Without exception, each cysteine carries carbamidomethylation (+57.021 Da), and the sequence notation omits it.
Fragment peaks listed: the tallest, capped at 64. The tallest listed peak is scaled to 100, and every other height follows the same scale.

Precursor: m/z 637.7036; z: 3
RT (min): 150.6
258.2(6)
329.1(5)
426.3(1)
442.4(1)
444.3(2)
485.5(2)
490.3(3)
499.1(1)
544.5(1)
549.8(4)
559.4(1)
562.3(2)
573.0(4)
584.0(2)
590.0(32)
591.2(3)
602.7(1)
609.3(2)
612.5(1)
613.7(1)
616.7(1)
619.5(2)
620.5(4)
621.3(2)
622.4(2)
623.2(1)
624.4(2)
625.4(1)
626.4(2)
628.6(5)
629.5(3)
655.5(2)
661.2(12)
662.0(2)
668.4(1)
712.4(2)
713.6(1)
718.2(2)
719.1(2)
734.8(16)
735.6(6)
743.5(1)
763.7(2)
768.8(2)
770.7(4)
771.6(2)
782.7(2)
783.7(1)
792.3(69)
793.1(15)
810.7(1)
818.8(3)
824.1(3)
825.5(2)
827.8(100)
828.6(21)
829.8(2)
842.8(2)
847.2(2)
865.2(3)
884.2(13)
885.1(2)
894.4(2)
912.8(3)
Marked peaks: y6 (655.5), y7 (770.7), y12(2+) (661.2), y13(2+) (734.8), y14(2+) (792.3), y15(2+) (827.8), y16(2+) (884.2), y16(3+) (590.0), y17(2+) (912.8), b4 (329.1), b5 (444.3), b6 (591.2), y7 M+1 (771.6)
Putative peptide: SGLADFPQVLLN[+0.9840]GIPLKK
Est. probability: 0.95
Modified residues: deamidation on N12; Elemental formula: C89H147N21O25; Calculated monoisotopic mass: 1910.0877 Da; Precursor mass error: +0.7 ppm; Share of listed intensity explained: 65%; Cleavages seen: 8 of 17; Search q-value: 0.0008; Observed mass: 1910.089 Da; Stretches of unproven order: P7-L11, G13-K18

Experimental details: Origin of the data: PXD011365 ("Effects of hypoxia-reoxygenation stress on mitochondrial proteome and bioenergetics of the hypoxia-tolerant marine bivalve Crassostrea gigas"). The biological source of the sample is Magallana gigas. Conditions of this sample: material: gill mitochondria; extract: phosphoprotein-enriched mitochondrial proteins. Digestion: trypsin. Tandem mass spectra were obtained by CID. Expect fragment mass errors of up to 0.5 m/z.